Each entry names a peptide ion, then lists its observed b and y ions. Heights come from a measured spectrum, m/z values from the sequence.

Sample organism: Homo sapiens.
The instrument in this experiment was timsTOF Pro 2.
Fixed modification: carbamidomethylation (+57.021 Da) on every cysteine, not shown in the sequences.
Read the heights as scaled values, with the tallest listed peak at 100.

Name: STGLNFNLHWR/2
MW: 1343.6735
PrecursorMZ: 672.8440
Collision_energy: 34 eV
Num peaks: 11
246.108 54 b3
361.198 68 y2
473.235 82 b5
498.257 25 y3
611.341 70 y4
620.304 35 b6
725.384 70 y5
872.453 100 y6
986.495 37 y7
1099.580 40 y8
1156.601 44 y9

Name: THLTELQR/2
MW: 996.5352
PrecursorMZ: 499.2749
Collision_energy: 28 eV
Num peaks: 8
239.114 64 b2
352.198 21 b3
416.262 39 y3
453.246 56 b4
545.304 35 y4
646.352 41 y5
695.372 26 b6
759.436 100 y6

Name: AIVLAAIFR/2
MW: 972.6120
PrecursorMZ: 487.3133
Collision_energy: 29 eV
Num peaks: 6
284.197 24 b3
435.271 35 y3
506.309 30 y4
577.346 100 y5
690.430 50 y6
789.498 33 y7

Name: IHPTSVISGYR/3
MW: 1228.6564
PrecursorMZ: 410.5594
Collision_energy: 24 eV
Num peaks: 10
251.150 62 b2
338.182 81 y2
395.204 47 y3
482.236 69 y4
528.280 67 b10++
536.283 6 b5
595.320 66 y5
635.351 100 b6
748.435 57 b7
882.468 29 y8

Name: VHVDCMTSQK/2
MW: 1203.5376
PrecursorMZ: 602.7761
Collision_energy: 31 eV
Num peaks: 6
336.203 100 b3
463.251 94 y4
742.301 82 b6
869.349 48 y7
968.418 92 y8
1058.439 49 b9